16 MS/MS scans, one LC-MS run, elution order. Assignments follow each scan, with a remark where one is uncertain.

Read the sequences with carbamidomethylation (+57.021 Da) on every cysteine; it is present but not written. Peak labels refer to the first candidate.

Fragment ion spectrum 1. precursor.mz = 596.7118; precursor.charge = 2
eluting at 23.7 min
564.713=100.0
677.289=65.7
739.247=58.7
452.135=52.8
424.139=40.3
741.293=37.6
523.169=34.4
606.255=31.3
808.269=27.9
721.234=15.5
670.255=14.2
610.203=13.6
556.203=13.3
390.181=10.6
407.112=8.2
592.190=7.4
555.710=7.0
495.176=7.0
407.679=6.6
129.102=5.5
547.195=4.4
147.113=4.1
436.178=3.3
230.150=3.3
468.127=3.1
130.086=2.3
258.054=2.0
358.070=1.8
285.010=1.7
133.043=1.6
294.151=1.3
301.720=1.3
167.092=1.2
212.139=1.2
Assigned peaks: y1 +K at 147.113, y2 +M[+15.9949] at 294.151, y5 +SEC at 670.255, y6 +A at 741.293, b2 +CN[-17.0265] at 258.054, b4 +GH at 452.135, b5 +A at 523.169, b6 +S at 610.203, b7 +E at 739.247, y1-H2O at 129.102, y1-NH3 at 130.086, y2-CH4SO at 230.150, y3-CH4SO at 390.181, y5-CH4SO at 606.255, y6-CH4SO at 677.289, b6-H2O at 592.190, b7-H2O at 721.234, a1 at 133.043, a4 at 424.139, a5 at 495.176, precursor-CH4SO++ at 564.713
Hits:
1. CN[-17.0265]GHASECM[+15.9949]K (favoured, 75%)

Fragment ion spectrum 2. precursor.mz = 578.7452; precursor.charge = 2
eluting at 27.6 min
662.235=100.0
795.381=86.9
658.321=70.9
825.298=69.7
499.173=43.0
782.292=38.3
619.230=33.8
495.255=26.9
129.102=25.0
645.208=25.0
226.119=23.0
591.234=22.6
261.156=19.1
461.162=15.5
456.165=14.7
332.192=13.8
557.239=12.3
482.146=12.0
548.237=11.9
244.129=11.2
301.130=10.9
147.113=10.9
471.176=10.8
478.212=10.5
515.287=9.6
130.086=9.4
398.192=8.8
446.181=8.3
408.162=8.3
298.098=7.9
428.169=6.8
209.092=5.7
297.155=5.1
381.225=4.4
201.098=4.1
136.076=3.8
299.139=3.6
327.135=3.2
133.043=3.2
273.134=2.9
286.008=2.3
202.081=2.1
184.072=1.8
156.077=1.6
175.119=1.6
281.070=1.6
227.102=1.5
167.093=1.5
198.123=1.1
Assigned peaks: y1 +K at 147.113, y2 +N at 261.156, y3 +A at 332.192, y4 +Y at 495.255, y5 +Y at 658.321, y6 +H at 795.381, y6++ at 398.192, y7++ +C at 478.212, b2 +[+43.0058]-GT at 202.081, b4 +CH at 499.173, b5 +Y at 662.235, b6 +Y at 825.298, y1-H2O at 129.102, y1-NH3 at 130.086, y2-NH3 at 244.129, b2-H2O at 184.072, a4 at 471.176, internal HY-CO at 273.134, internal CH at 298.098, internal YY-CO at 299.139, internal HY at 301.130, internal YY at 327.135, internal CHY at 461.162, immonium C(cam) at 133.043, immonium Y at 136.076
Hits:
1. [+43.0058]-GTCHYYANK (probable, 90%)
Modified residues: carbamylation on the N-terminus | Precursor mass error: -0.8 ppm | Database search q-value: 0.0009 | Protein match: Collagen alpha-2(IV) chain (COL4A2, P08572)

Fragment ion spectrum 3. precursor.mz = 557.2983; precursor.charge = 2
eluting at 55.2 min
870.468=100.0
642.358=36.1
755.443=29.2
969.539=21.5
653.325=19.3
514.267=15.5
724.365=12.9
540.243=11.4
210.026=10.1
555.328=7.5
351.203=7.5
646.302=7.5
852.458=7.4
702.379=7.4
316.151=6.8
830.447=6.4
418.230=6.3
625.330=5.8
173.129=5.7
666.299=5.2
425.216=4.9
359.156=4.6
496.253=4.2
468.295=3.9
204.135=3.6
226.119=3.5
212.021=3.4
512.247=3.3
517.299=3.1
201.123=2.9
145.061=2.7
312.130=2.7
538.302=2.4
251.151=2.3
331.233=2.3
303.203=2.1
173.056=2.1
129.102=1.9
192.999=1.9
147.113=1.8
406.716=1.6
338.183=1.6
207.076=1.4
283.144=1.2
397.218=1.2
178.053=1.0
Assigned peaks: y1 +K at 147.113, y3 +LA at 331.233, y4 +H at 468.295, y5 +S at 555.328, y6 +S at 642.358, y7 +L at 755.443, y8 +D at 870.468, y9 +V at 969.539, b1 +[+43.0058]-T at 145.061, b3 +VD at 359.156, b6 +LSS at 646.302, y1-H2O at 129.102, y2-NH3 at 201.123, y5-NH3 at 538.302, y6-NH3 at 625.330, y8-H2O at 852.458, b2-H2O at 226.119, internal HL at 251.151, internal SSH at 312.130, internal DLS at 316.151, internal SHL at 338.183, internal LSSH at 425.216
Hits:
1. [+43.0058]-TVDLSSHLAK (probable, 85%)
Modified residues: carbamylation on the N-terminus | Precursor mass error: -0.5 ppm | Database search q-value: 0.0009 | Protein match: Dolichyl-diphosphooligosaccharide--protein glycosyltransferase subunit 1 (RPN1, P04843)

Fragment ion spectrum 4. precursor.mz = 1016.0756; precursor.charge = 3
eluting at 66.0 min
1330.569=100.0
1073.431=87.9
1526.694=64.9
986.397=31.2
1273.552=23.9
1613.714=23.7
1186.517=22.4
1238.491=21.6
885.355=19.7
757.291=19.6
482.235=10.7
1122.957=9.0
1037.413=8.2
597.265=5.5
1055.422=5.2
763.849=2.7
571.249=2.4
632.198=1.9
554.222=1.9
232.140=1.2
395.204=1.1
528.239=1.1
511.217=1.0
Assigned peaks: y2 +GR at 232.140, y3 +Y at 395.204, y4 +S at 482.235, y5 +D at 597.265, y6 +C at 757.291, y7 +Q at 885.355, y8 +T at 986.397, y9 +S at 1073.431, y10 +L at 1186.517, y11 +S at 1273.552, y12 +G at 1330.569, y14 +PV at 1526.694, y14++ at 763.849, y15 +S at 1613.714, y20++ at 1122.957, y22++ +AC at 1238.491, b5 at 571.249, y9-H2O at 1055.422, b5-NH3 at 554.222
Hits:
1. [+43.0058]-LGNNEACSSCHCSPVGSLSTQCDSYGR (favoured, 80%)

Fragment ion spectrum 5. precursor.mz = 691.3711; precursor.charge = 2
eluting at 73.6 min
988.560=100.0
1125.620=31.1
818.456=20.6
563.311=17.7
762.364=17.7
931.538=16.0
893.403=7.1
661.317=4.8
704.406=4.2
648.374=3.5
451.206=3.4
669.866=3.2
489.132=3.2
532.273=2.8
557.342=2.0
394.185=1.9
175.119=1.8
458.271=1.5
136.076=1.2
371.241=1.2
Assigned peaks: y1 +R at 175.119, y3 +PV at 371.241, y4 +S at 458.271, y5 +V at 557.342, y6 +F at 704.406, y7 +N at 818.456, y8 +I at 931.538, y9 +G at 988.560, y10 +H at 1125.620, y10++ at 563.311, b3 +[+43.0058]-NVH at 394.185, b4 +G at 451.206
Hits:
1. [+43.0058]-NVHGINFVSPVR (probable, 85%)
Modified residues: carbamylation on the N-terminus | Precursor mass error: +1.0 ppm | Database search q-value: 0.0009 | Protein match: Dipeptidyl peptidase 1 (CTSC, P53634)

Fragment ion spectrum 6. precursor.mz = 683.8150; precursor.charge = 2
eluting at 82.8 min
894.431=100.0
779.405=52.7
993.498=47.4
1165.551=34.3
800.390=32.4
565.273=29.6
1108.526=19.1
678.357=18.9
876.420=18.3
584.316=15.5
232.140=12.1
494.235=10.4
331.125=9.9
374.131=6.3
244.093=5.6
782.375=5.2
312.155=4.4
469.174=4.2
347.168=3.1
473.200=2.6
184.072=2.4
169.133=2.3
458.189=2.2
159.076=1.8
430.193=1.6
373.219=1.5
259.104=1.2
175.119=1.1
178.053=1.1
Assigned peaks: y1 +R at 175.119, y2 +G at 232.140, y3 +D at 347.168, y4 +F at 494.235, y5 +A at 565.273, y6 +L at 678.357, y7 +T at 779.405, y8 +D at 894.431, y9 +V at 993.498, y10 +D at 1108.526, y11 +G at 1165.551, b3 +[+43.0058]-SAG at 259.104, b4 +D at 374.131, b5 +V at 473.200, y8-H2O at 876.420, b2-H2O at 184.072, internal AGD at 244.093
Hits:
1. [+43.0058]-SAGDVDTLAFDGR (probable, 85%)
Modified residues: carbamylation on the N-terminus | Precursor mass error: -0.5 ppm | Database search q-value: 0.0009 | Protein match: Agrin (AGRN, O00468)

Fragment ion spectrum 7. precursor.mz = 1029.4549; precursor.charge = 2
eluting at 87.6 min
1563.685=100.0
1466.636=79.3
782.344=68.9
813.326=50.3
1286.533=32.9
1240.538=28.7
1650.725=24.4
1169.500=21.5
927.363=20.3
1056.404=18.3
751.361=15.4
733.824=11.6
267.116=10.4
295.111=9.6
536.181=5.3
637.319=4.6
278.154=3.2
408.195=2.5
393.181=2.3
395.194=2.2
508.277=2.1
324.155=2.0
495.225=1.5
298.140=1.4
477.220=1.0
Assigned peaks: y2 +MK at 278.154, y3 +D at 393.181, y6 +PCY at 813.326, y7 +N at 927.363, y8 +E at 1056.404, y9 +L at 1169.500, y10 +A at 1240.538, y12 +PE at 1466.636, y12++ at 733.824, y13 +P at 1563.685, y13++ at 782.344, y14 +S at 1650.725, b2 +MY at 295.111, b3 +I at 408.195, b4 +S at 495.225, b4-H2O at 477.220, a2 at 267.116, internal PEA at 298.140, internal PPE at 324.155, internal PPEA at 395.194, internal PPEAL at 508.277, internal PCYD at 536.181, internal PPEALE at 637.319
Hits:
1. MYISPPEALENPCYDMK (secure, 99%)
Modified residues: only the fixed ones | Precursor mass error: +0.4 ppm | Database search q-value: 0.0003 | Protein match: Integrin beta-3 (ITGB3, P05106)

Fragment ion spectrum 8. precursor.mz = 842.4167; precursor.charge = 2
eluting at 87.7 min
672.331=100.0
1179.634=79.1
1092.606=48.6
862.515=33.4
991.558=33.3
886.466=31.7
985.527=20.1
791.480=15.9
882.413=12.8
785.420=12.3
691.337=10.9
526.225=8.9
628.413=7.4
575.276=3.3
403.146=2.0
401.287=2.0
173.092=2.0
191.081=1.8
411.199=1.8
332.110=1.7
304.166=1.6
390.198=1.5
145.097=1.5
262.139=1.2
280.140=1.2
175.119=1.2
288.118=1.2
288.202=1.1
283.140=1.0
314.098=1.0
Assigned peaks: y1 +R at 175.119, y2 +L at 288.202, y3 +L at 401.287, y5 +NL at 628.413, y6 +Y at 791.480, y7 +A at 862.515, y8 +E at 991.558, y9 +T at 1092.606, y10 +S at 1179.634, b2 +TA at 173.092, b3 +N[+0.9840] at 288.118, b4 +D at 403.146, a2 at 145.097, internal N[+0.9840]DT-H2O at 314.098, internal N[+0.9840]DT at 332.110
Hits:
1. TAN[+0.9840]DTSTEAYNLLLR at M+1 (probable, 90%)
Modified residues: deamidation on N3 | Protein match: Laminin subunit gamma-1 (LAMC1, P11047)

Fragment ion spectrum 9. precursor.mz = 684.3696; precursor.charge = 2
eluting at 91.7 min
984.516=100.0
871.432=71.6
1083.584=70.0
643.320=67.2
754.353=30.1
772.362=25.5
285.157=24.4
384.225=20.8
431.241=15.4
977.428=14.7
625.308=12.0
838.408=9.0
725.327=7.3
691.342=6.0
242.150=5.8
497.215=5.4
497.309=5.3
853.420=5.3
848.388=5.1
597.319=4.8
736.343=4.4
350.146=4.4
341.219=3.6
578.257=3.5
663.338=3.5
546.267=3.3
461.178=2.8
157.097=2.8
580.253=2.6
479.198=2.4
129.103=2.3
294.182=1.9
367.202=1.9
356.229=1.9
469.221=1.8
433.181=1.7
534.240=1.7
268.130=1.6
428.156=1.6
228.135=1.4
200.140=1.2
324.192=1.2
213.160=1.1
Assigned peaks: y2 +FK at 294.182, y3 +H at 431.241, y4 +D at 546.267, y5 +P at 643.320, y6 +E at 772.362, y7 +V at 871.432, y8 +L at 984.516, y9 +V at 1083.584, b1 +[+43.0058]-I at 157.097, b2 +Q at 285.157, b3 +V at 384.225, b4 +L at 497.309, y5-H2O at 625.308, y6-H2O at 754.353, y7-H2O at 853.420, y10-H2O++ at 597.319, b2-NH3 at 268.130, b3-NH3 at 367.202, a1 at 129.103, a3 at 356.229, internal QV-CO at 200.140, internal VL at 213.160, internal QV at 228.135, internal QVL at 341.219, internal PDH at 350.146, internal PDHF at 497.215
Hits:
1. [+43.0058]-IQVLVEPDHFK (probable, 90%)
Modified residues: carbamylation on the N-terminus | Precursor mass error: +0.1 ppm | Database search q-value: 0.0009 | Protein match: Galectin-3 (LGALS3, P17931)

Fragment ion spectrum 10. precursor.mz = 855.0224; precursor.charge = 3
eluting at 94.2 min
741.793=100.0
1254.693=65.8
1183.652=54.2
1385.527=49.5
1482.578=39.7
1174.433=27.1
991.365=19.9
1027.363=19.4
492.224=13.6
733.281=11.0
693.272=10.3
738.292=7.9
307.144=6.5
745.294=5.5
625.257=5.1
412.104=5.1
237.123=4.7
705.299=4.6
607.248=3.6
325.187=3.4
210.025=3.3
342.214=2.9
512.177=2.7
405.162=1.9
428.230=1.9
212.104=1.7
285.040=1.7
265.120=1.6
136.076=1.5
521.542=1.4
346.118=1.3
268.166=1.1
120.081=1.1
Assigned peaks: y2 +CK at 307.144, y4 +GQ at 492.224, y5 +D at 607.248, y6 +M at 738.292, y8 +CE at 1027.363, y9 +F at 1174.433, y11 +PN at 1385.527, y11++ at 693.272, y12 +P at 1482.578, y12++ at 741.793, b2 +TY at 265.120, y12-NH3++ at 733.281, b6-H2O at 705.299, a2 at 237.123, internal NP at 212.104, internal LNP at 325.187, internal GQC at 346.118, internal CLM at 405.162, internal PPNFCE at 745.294, immonium F at 120.081, immonium Y at 136.076
Hits:
1. TYGQCLMLNPPNFCEMDGQCK (probable, 90%)
Modified residues: only the fixed ones | Precursor mass error: -0.6 ppm | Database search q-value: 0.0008 | Protein match: Antileukoproteinase (SLPI, P03973)

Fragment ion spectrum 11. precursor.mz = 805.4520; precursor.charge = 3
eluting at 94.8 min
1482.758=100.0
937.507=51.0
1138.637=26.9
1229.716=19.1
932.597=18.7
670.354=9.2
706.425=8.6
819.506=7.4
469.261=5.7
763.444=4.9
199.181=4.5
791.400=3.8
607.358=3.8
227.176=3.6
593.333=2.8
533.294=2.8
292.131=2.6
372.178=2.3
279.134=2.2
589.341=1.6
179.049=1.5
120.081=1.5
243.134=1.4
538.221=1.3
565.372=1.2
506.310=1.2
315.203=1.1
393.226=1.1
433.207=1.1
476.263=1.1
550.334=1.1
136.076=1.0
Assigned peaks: y5 at 533.294, y6 +H at 670.354, y9 +PAV at 937.507, y9++ at 469.261, y14 at 1482.758, b2 +LL at 227.176, b8 at 819.506, b9 +L at 932.597, b12 +PAE at 1229.716, a2 at 199.181, internal LAAH at 393.226, internal PAVHA at 476.263, immonium F at 120.081
Hits:
1. LLVTLAAHLPAEFTPAVHASLDK (probable, 90%)
Modified residues: none | Precursor mass error: -1.1 ppm | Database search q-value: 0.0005 | Protein match: Hemoglobin subunit alpha (HBA1, P69905)

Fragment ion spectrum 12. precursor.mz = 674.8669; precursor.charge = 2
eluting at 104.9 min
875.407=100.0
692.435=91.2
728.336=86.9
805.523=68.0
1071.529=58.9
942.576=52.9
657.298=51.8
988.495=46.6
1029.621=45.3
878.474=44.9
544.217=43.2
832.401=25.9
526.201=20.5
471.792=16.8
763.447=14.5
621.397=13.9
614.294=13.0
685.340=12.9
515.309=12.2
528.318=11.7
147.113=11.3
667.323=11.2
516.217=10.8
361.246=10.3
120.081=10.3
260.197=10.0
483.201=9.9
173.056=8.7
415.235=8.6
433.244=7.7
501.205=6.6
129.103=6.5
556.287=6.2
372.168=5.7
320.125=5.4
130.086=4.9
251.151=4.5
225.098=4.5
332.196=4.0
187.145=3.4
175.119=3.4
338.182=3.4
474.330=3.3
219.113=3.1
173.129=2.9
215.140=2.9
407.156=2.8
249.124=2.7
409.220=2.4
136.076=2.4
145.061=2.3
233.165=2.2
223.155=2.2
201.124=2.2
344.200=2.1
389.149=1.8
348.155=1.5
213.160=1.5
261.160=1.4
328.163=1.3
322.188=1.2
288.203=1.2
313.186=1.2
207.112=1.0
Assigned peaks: y1 +K at 147.113, y2 +I at 260.197, y3 +T at 361.246, y4 +L at 474.330, y5 +F at 621.397, y6 +A at 692.435, y7 +I at 805.523, y8 +H at 942.576, y8++ at 471.792, y9 +S at 1029.621, y9++ at 515.309, b1 +[+43.0058]-E at 173.056, b2 +F at 320.125, b3 +S at 407.156, b4 +H at 544.217, b5 +I at 657.298, b6 +A at 728.336, b7 +F at 875.407, b8 +L at 988.495, y1-H2O at 129.103, y1-NH3 at 130.086, b3-H2O at 389.149, b4-H2O at 526.201, b9-H2O at 1071.529, a1 at 145.061, internal LT-CO at 187.145, internal LT at 215.140, internal AF at 219.113, internal HI-CO at 223.155, internal SH at 225.098, internal FL-CO at 233.165, internal HI at 251.151, internal FL at 261.160, internal HIA at 322.188, internal IAF at 332.196, internal SHI at 338.182, internal FSH at 372.168, internal SHIA at 409.220, internal AFLT at 433.244, immonium F at 120.081
Hits:
1. [+43.0058]-EFSHIAFLTIK (probable, 90%)
Modified residues: carbamylation on the N-terminus | Precursor mass error: +0.4 ppm | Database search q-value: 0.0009 | Protein match: Lysosomal protective protein (CTSA, P10619)

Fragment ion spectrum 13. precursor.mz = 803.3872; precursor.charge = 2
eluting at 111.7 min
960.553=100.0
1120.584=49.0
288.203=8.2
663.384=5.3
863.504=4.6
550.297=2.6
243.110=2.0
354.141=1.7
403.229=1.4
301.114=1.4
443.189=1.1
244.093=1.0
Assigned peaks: y2 +LR at 288.203, y3 +D at 403.229, y4 +F at 550.297, y5 +L at 663.384, y7 +SL at 863.504, y8 +P at 960.553, y9 +C at 1120.584, b2 +[+43.0058]-AE at 244.093, b3 +G at 301.114, internal GGQ at 243.110
Hits:
1. [+43.0058]-AEGGQCPSLLFDLR (probable, 85%)
Modified residues: carbamylation on the N-terminus | Precursor mass error: -1.1 ppm | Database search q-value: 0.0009 | Protein match: Integrin alpha-IIb (ITGA2B, P08514)

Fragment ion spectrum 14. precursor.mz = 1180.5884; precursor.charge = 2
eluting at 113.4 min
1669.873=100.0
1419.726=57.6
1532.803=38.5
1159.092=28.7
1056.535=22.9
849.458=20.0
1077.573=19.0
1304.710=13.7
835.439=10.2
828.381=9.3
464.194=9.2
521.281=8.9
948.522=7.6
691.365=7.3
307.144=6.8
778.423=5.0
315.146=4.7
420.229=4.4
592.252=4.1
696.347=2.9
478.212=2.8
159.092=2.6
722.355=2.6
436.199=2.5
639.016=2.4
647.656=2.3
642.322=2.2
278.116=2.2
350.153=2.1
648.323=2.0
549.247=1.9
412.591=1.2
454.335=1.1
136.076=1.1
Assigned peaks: y2 +CK at 307.144, y3 +L at 420.229, y4 +T at 521.281, y7 +SGL at 778.423, y8 +A at 849.458, y9 +V at 948.522, y10 +E at 1077.573, y12 +QV at 1304.710, y13 +D at 1419.726, y14 +L at 1532.803, y15 +H at 1669.873, y15++ at 835.439, b2 +[+43.0058]-AY at 278.116, b3 +W at 464.194, b4 +Q at 592.252, b6 +VH at 828.381, b10++ at 642.322, a3 at 436.199, internal WQ at 315.146, internal YW at 350.153, internal YWQ at 478.212, immonium Y at 136.076, immonium W at 159.092
Hits:
1. [+43.0058]-AYWQVHLDQVEVASGLTLCK (probable, 85%)
Modified residues: carbamylation on the N-terminus | Precursor mass error: -0.3 ppm | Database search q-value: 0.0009 | Protein match: Cathepsin D (CTSD, P07339)

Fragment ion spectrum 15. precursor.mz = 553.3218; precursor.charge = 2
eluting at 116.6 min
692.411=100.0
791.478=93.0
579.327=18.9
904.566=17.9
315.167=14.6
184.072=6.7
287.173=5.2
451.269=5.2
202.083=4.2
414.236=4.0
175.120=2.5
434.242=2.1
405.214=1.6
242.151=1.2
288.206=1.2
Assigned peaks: y1 +R at 175.120, y2 +L at 288.206, y3 +Y at 451.269, y4 +Q at 579.327, y5 +L at 692.411, y6 +V at 791.478, y7 +L at 904.566, b2 +[+43.0058]-SA at 202.083, b3 +L at 315.167, b4 +V at 414.236, y3-NH3 at 434.242, b2-H2O at 184.072, a3 at 287.173, internal LQ at 242.151, internal LQY at 405.214
Hits:
1. [+43.0058]-SALVLQYLR (probable, 90%)
Modified residues: carbamylation on the N-terminus | Precursor mass error: -0.1 ppm | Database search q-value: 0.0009 | Protein match: Coagulation factor IX (F9, P00740)

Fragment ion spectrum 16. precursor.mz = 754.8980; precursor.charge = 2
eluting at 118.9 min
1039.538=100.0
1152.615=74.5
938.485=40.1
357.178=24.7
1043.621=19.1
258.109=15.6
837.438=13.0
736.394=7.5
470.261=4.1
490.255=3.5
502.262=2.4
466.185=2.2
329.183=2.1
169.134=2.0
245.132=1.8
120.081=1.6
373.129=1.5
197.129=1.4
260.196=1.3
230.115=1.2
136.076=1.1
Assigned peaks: y2 +IK at 260.196, y4 +DD at 490.255, y6 +FV at 736.394, y7 +T at 837.438, y8 +T at 938.485, y9 +T at 1039.538, y10 +L at 1152.615, b2 +[+43.0058]-DV at 258.109, b3 +V at 357.178, b4 +L at 470.261, a2 at 230.115, a3 at 329.183, immonium F at 120.081
Hits:
1. [+43.0058]-DVVLTTTFVDDIK (probable, 85%)
Modified residues: carbamylation on the N-terminus | Precursor mass error: +3.0 ppm | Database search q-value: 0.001 | Protein match: Complement component C9 (C9, P02748)

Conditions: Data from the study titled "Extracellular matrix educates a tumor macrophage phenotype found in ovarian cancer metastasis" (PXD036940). The sample was sourced from Homo sapiens. Sample details: clinical group: ovarian cancer metastasis; extract: ECM enrichment, urea solubilization, trypsin digest. The digestion used trypsin. Instrument: Q Exactive.